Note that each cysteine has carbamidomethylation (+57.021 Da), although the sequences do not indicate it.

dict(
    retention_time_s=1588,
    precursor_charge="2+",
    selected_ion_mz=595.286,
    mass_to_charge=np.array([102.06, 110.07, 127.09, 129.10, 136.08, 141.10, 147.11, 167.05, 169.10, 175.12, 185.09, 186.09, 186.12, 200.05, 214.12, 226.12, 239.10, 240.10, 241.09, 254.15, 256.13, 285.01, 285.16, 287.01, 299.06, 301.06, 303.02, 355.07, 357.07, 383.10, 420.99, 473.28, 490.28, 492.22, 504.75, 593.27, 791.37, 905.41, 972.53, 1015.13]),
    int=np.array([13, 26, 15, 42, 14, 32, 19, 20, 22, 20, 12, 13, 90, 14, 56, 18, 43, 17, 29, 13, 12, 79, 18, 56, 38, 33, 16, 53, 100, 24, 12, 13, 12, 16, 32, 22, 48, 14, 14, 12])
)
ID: NVANPTTGCQK (99%)
Modifications: only the fixed ones
Molecular formula: C47H80N16O18S
Explained intensity: 28%
Bonds covered: 6 of 10
Specificity: one end was not made by the enzyme
Assigned peaks: y(1)-H2O (129.10) | y(1) (147.11) | a(2) (186.12) | b(2) (214.12) | b(3) (285.16) | y(4) (492.22) | y(5) (593.27) | y(7) (791.37) | y(8) (905.41)

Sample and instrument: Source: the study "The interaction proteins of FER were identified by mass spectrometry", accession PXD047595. Sample species: Arabidopsis thaliana. Recorded for this sample: genotype: FER-GFP transgenic; treatment: FER-GFP pull-down. The proteins were cleaved with trypsin. Peptides were fragmented with HCD and the spectra were recorded on Q Exactive Plus.